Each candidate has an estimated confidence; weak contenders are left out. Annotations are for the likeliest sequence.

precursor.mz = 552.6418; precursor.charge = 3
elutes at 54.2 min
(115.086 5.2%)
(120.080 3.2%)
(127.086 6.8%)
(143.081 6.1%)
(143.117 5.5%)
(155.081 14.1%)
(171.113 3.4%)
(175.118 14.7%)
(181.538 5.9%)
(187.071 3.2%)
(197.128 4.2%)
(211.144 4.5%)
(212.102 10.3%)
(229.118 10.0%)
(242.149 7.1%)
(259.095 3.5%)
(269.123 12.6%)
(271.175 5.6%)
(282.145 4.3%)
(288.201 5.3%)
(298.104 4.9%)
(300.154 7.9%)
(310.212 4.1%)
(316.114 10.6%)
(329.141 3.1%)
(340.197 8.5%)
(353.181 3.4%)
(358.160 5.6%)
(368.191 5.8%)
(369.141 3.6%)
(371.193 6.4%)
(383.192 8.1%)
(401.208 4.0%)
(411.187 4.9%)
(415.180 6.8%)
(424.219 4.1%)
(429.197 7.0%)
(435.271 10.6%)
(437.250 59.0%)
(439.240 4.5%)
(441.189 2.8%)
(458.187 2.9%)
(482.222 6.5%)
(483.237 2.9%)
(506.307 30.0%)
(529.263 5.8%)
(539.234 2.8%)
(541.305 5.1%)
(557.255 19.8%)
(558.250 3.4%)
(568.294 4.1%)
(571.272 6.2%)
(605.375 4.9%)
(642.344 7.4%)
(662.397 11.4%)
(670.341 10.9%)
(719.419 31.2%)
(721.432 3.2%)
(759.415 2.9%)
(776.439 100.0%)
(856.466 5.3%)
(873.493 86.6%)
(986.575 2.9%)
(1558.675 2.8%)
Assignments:
175.118 y1
288.201 y2
435.271 y3
506.307 y4
605.375 y5
662.397 y6
719.419 y7
776.439 y8
873.493 y9
437.250 y9^2
986.575 y10
143.081 b2
242.149 b3
371.193 b4
557.255 b6
670.341 b7
271.175 y2-NH3
759.415 y8-NH3
856.466 y9-NH3
353.181 b4-H2O
482.222 b5-H2O
115.086 a2
529.263 a6
642.344 a7
127.086 internal-PG-CO
143.117 internal-AV-CO
155.081 internal-PG
171.113 internal-AV
187.071 internal-EG
211.144 internal-IP
212.102 internal-PGG
229.118 internal-VE
269.123 internal-PGGG
282.145 internal-AVE-H2O
298.104 internal-EEG-H2O
300.154 internal-AVE
316.114 internal-EEG
358.160 internal-VEE
368.191 internal-PGGGV
415.180 internal-VEEG
429.197 internal-AVEE
120.080 immonium F
Top candidate: AAVEEGIIPGGGVAFLR
Estimated probability: 0.99
Modifications: none
Precursor error: -0.4 ppm
Explained intensity: 86%
Bonds covered: 14 of 16
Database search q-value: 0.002
Source protein: Chaperonin GroEL (groEL, A0A564ZLJ9)
Position in protein: 405-421

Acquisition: Species sampled: Methylomirabilis (SeqCode). Conditions of this sample: treatment: methane-dependent complete denitrification; method: LC-MS/MS data-dependent acquisition. The enzyme used for digestion was trypsin. Fragmentation type: HCD.